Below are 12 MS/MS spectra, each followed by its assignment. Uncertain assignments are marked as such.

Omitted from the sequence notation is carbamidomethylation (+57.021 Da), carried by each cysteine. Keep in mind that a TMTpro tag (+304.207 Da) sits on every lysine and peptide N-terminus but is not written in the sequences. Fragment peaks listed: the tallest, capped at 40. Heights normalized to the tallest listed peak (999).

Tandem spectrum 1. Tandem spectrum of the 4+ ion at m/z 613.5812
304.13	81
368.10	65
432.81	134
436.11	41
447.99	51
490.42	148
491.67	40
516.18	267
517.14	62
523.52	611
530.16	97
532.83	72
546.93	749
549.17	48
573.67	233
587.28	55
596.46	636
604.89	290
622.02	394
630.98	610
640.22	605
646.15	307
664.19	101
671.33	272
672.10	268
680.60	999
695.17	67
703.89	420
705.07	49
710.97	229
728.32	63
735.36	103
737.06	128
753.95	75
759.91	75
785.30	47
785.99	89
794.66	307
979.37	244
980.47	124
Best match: MLDAEDIVNTPKPDER - 0.99
Error: -0.6 ppm; Intensity explained: 71%; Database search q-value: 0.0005; From protein: Alpha-actinin-2 (ACTN2, P35609); Position in protein: 228-243
Annotation:
304.13	81	y2
368.10	65	n/a
432.81	134	b5^2
436.11	41	b1
447.99	51	n/a
490.42	148	b6^2
491.67	40	y10^3
516.18	267	y4
517.14	62	y4 isotope
523.52	611	y6^2
530.16	97	y11^3
532.83	72	n/a
546.93	749	b7^2
549.17	48	b2
573.67	233	y7^2
587.28	55	b8-H2O^2
596.46	636	b8^2
604.89	290	n/a
622.02	394	n/a
630.98	610	y8^2
640.22	605	n/a
646.15	307	n/a
664.19	101	b3
671.33	272	y9-H2O^2
672.10	268	n/a
680.60	999	y9^2
695.17	67	n/a
703.89	420	b10^2
705.07	49	n/a
710.97	229	n/a
728.32	63	n/a
735.36	103	b4
737.06	128	y10^2
753.95	75	n/a
759.91	75	n/a
785.30	47	y11-H2O^2
785.99	89	n/a
794.66	307	y11^2
979.37	244	b6
980.47	124	b6 isotope

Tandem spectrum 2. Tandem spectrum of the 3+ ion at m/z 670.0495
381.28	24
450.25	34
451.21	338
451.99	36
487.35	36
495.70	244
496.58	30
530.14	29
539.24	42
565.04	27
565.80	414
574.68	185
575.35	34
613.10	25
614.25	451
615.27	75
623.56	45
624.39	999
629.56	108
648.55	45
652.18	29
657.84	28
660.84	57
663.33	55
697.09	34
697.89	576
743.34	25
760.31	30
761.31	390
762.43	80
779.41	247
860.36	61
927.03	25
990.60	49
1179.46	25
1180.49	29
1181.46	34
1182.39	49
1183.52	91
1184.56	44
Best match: TTQQNISAVFYK - 0.99
Error: -1.0 ppm; Intensity explained: 78%; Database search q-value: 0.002; From protein: Nebulette (NEBL, O76041); Position in protein: 585-596
Annotation:
381.28	24	y3^2
450.25	34	n/a
451.21	338	y1
451.99	36	n/a
487.35	36	n/a
495.70	244	b6^2
496.58	30	n/a
530.14	29	b7-H2O^2
539.24	42	b7^2
565.04	27	n/a
565.80	414	b8-H2O^2
574.68	185	b8^2
575.35	34	n/a
613.10	25	n/a
614.25	451	y2
615.27	75	n/a
623.56	45	n/a
624.39	999	b9^2
629.56	108	n/a
648.55	45	n/a
652.18	29	n/a
657.84	28	n/a
660.84	57	n/a
663.33	55	n/a
697.09	34	n/a
697.89	576	b10^2
743.34	25	y3-H2O
760.31	30	n/a
761.31	390	y3
762.43	80	y3 isotope
779.41	247	b11^2
860.36	61	n/a
927.03	25	n/a
990.60	49	n/a
1179.46	25	n/a
1180.49	29	n/a
1181.46	34	n/a
1182.39	49	n/a
1183.52	91	n/a
1184.56	44	n/a

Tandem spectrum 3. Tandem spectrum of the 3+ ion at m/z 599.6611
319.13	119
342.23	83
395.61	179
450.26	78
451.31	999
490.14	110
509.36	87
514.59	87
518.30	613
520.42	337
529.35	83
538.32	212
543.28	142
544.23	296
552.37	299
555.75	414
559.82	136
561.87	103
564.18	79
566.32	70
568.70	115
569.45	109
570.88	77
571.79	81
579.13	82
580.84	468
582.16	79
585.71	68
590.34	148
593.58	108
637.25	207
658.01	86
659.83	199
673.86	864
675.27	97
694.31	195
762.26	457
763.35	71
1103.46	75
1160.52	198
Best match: IADASPDEGWK - 0.99
Error: +0.7 ppm; Intensity explained: 62%; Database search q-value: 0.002; From protein: Titin (TTN, Q8WZ42); Position in protein: 19466-19476
Annotation:
319.13	119	y2^2
342.23	83	n/a
395.61	179	n/a
450.26	78	n/a
451.31	999	y1
490.14	110	n/a
509.36	87	y6-H2O^2
514.59	87	n/a
518.30	613	y6^2
520.42	337	n/a
529.35	83	n/a
538.32	212	n/a
543.28	142	b8-H2O^2
544.23	296	n/a
552.37	299	b8^2
555.75	414	n/a
559.82	136	n/a
561.87	103	y7^2
564.18	79	n/a
566.32	70	n/a
568.70	115	n/a
569.45	109	n/a
570.88	77	n/a
571.79	81	b9-H2O^2
579.13	82	n/a
580.84	468	b9^2
582.16	79	n/a
585.71	68	n/a
590.34	148	n/a
593.58	108	parent-H2O^3
637.25	207	y2
658.01	86	n/a
659.83	199	n/a
673.86	864	b10^2
675.27	97	b4
694.31	195	y3
762.26	457	b5
763.35	71	b5 isotope
1103.46	75	b8
1160.52	198	b9

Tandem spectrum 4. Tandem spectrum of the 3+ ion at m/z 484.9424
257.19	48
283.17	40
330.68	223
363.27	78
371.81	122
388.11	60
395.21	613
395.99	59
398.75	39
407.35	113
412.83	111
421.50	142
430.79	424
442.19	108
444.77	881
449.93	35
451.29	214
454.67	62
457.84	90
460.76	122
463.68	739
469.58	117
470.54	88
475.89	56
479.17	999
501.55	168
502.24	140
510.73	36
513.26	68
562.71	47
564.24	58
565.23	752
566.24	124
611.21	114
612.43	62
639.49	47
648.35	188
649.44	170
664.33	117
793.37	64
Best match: HAM(ox)EVNK - 0.99
Error: +0.1 ppm; Intensity explained: 57%; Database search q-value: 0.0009; From protein: Nebulette (NEBL, O76041); Position in protein: 150-156
Annotation:
257.19	48	b2^2
283.17	40	y2^2
330.68	223	b3^2
363.27	78	n/a
371.81	122	n/a
388.11	60	n/a
395.21	613	b4^2
395.99	59	n/a
398.75	39	n/a
407.35	113	n/a
412.83	111	n/a
421.50	142	n/a
430.79	424	n/a
442.19	108	b1
444.77	881	b5^2
449.93	35	n/a
451.29	214	y1
454.67	62	n/a
457.84	90	n/a
460.76	122	n/a
463.68	739	n/a
469.58	117	n/a
470.54	88	n/a
475.89	56	n/a
479.17	999	parent-H2O^3
501.55	168	b6^2
502.24	140	n/a
510.73	36	n/a
513.26	68	b2
562.71	47	n/a
564.24	58	n/a
565.23	752	y2
566.24	124	y2 isotope
611.21	114	n/a
612.43	62	n/a
639.49	47	n/a
648.35	188	n/a
649.44	170	n/a
664.33	117	y3
793.37	64	y4

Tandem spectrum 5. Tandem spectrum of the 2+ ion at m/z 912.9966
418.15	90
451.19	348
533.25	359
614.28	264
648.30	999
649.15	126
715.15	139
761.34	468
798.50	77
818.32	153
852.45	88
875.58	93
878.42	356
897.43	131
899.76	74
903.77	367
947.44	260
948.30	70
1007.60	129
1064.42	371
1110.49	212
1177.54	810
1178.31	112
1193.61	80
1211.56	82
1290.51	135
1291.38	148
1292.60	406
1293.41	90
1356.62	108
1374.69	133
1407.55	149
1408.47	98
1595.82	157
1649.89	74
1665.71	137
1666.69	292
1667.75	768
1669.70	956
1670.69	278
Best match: LDDIGEYTYK - 0.99
Error: -0.9 ppm; Intensity explained: 65%; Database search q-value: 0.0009; From protein: Titin (TTN, Q8WZ42); Position in protein: 2683-2692
Annotation:
418.15	90	b1
451.19	348	y1
533.25	359	b2
614.28	264	y2
648.30	999	b3
649.15	126	b3 isotope
715.15	139	y3
761.34	468	b4
798.50	77	n/a
818.32	153	b5
852.45	88	n/a
875.58	93	n/a
878.42	356	y4
897.43	131	n/a
899.76	74	n/a
903.77	367	parent-H2O^2
947.44	260	b6
948.30	70	b6 isotope
1007.60	129	y5
1064.42	371	y6
1110.49	212	b7
1177.54	810	y7
1178.31	112	n/a
1193.61	80	b8-H2O
1211.56	82	b8
1290.51	135	n/a
1291.38	148	n/a
1292.60	406	y8
1293.41	90	y8 isotope
1356.62	108	b9-H2O
1374.69	133	b9
1407.55	149	y9
1408.47	98	y9 isotope
1595.82	157	n/a
1649.89	74	n/a
1665.71	137	n/a
1666.69	292	n/a
1667.75	768	n/a
1669.70	956	n/a
1670.69	278	n/a

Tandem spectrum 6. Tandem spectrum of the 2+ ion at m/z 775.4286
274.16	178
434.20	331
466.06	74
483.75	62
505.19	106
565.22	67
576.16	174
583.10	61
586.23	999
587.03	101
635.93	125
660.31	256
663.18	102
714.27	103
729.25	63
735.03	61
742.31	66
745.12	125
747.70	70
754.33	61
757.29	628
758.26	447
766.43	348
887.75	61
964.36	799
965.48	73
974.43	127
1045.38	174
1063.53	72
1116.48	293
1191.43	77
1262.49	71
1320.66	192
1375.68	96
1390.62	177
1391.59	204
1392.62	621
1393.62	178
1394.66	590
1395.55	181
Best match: EAASSVDVQALR - 0.99
Error: -0.4 ppm; Intensity explained: 46%; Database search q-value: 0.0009; From protein: Xin actin-binding repeat-containing protein 1 (XIRP1, Q702N8); Position in protein: 1484-1495
Annotation:
274.16	178	n/a
434.20	331	b1
466.06	74	n/a
483.75	62	n/a
505.19	106	b2
565.22	67	n/a
576.16	174	b3
583.10	61	n/a
586.23	999	y5
587.03	101	y5 isotope
635.93	125	n/a
660.31	256	n/a
663.18	102	b4
714.27	103	n/a
729.25	63	n/a
735.03	61	n/a
742.31	66	n/a
745.12	125	n/a
747.70	70	n/a
754.33	61	n/a
757.29	628	n/a
758.26	447	n/a
766.43	348	parent-H2O^2
887.75	61	n/a
964.36	799	b7
965.48	73	b7 isotope
974.43	127	y9
1045.38	174	y10
1063.53	72	b8
1116.48	293	y11
1191.43	77	b9
1262.49	71	b10
1320.66	192	n/a
1375.68	96	b11
1390.62	177	n/a
1391.59	204	n/a
1392.62	621	n/a
1393.62	178	n/a
1394.66	590	n/a
1395.55	181	n/a

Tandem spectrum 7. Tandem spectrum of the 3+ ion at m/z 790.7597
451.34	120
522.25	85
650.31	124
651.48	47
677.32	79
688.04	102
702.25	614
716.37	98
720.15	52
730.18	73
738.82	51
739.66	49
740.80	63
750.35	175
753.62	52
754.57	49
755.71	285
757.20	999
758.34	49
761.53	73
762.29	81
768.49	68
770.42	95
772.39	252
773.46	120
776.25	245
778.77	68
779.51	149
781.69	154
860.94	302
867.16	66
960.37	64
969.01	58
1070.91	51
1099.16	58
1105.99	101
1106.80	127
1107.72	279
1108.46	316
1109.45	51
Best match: no reliable match

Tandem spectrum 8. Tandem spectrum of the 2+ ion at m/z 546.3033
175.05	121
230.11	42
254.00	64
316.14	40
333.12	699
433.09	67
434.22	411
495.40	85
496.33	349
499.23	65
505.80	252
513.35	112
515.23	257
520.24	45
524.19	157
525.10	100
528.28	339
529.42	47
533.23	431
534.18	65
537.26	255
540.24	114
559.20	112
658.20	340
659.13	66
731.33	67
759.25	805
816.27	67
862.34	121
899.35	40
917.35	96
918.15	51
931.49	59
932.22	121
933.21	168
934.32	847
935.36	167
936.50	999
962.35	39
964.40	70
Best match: EVPEGTR - 0.75
Annotation:
175.05	121	y1
230.11	42	n/a
254.00	64	n/a
316.14	40	y3-NH3
333.12	699	y3
433.09	67	n/a
434.22	411	b1
495.40	85	n/a
496.33	349	n/a
499.23	65	n/a
505.80	252	n/a
513.35	112	n/a
515.23	257	b2-H2O
520.24	45	n/a
524.19	157	n/a
525.10	100	n/a
528.28	339	n/a
529.42	47	n/a
533.23	431	b2
534.18	65	b2 isotope
537.26	255	parent-H2O^2
540.24	114	n/a
559.20	112	y5
658.20	340	y6
659.13	66	y6 isotope
731.33	67	a4
759.25	805	b4
816.27	67	b5
862.34	121	n/a
899.35	40	b6-H2O
917.35	96	b6
918.15	51	b6 isotope
931.49	59	n/a
932.22	121	n/a
933.21	168	n/a
934.32	847	n/a
935.36	167	n/a
936.50	999	n/a
962.35	39	n/a
964.40	70	n/a

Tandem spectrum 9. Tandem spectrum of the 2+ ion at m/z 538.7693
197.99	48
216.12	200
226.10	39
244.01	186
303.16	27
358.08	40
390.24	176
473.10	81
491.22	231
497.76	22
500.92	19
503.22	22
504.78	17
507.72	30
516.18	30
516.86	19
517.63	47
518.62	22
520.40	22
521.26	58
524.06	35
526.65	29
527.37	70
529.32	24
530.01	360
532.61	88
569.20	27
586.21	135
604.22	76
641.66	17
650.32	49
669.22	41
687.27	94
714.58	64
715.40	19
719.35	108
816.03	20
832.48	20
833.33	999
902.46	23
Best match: unidentified

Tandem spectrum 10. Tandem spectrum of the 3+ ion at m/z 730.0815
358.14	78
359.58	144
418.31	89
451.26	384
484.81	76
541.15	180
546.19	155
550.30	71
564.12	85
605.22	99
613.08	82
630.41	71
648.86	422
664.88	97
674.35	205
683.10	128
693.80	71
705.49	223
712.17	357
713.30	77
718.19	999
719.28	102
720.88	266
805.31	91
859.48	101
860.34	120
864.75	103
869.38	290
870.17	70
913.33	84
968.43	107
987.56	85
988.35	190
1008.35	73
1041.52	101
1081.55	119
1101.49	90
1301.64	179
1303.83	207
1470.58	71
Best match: CIYNLLQSSSPAVK - 0.90
Error: +0.4 ppm; Intensity explained: 46%; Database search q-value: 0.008; From protein: Coatomer subunit beta (COPB1, P53618); Position in protein: 248-261
Annotation:
358.14	78	n/a
359.58	144	y4^2
418.31	89	n/a
451.26	384	y1
484.81	76	b5^2
541.15	180	n/a
546.19	155	n/a
550.30	71	n/a
564.12	85	n/a
605.22	99	b7^2
613.08	82	n/a
630.41	71	n/a
648.86	422	b8^2
664.88	97	n/a
674.35	205	n/a
683.10	128	n/a
693.80	71	n/a
705.49	223	n/a
712.17	357	n/a
713.30	77	n/a
718.19	999	y4
719.28	102	y4 isotope
720.88	266	n/a
805.31	91	y5
859.48	101	n/a
860.34	120	b13-H2O^2
864.75	103	n/a
869.38	290	b13^2
870.17	70	n/a
913.33	84	n/a
968.43	107	b5
987.56	85	n/a
988.35	190	n/a
1008.35	73	n/a
1041.52	101	n/a
1081.55	119	b6
1101.49	90	n/a
1301.64	179	n/a
1303.83	207	n/a
1470.58	71	b10

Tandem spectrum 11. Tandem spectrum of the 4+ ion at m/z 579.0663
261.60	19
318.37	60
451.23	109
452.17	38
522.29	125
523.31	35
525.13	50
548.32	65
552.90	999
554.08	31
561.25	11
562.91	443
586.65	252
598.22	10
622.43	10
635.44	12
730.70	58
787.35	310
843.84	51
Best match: unassigned

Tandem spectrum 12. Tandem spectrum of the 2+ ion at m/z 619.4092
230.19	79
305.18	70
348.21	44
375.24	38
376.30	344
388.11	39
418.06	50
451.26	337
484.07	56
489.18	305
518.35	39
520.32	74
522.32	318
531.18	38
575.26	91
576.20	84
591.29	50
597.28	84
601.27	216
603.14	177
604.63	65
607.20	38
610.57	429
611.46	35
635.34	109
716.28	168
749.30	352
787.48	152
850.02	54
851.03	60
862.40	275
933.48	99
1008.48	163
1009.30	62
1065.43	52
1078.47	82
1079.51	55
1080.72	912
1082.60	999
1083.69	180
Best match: ALGGLAK - 0.70
Annotation:
230.19	79	n/a
305.18	70	n/a
348.21	44	a1
375.24	38	y5^2
376.30	344	b1
388.11	39	n/a
418.06	50	n/a
451.26	337	y1
484.07	56	n/a
489.18	305	b2
518.35	39	a3
520.32	74	n/a
522.32	318	y2
531.18	38	n/a
575.26	91	a4
576.20	84	n/a
591.29	50	n/a
597.28	84	n/a
601.27	216	n/a
603.14	177	b4
604.63	65	n/a
607.20	38	n/a
610.57	429	parent-H2O^2
611.46	35	n/a
635.34	109	y3
716.28	168	b5
749.30	352	y5
787.48	152	b6
850.02	54	n/a
851.03	60	n/a
862.40	275	y6
933.48	99	n/a
1008.48	163	n/a
1009.30	62	n/a
1065.43	52	n/a
1078.47	82	n/a
1079.51	55	n/a
1080.72	912	n/a
1082.60	999	n/a
1083.69	180	n/a

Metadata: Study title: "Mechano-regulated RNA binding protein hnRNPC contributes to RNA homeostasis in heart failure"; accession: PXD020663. Species of origin: Homo sapiens. Proteins were cut into peptides with trypsin. These are CID spectra acquired on Orbitrap Fusion Lumos. Fragment tolerance: 0.5 m/z.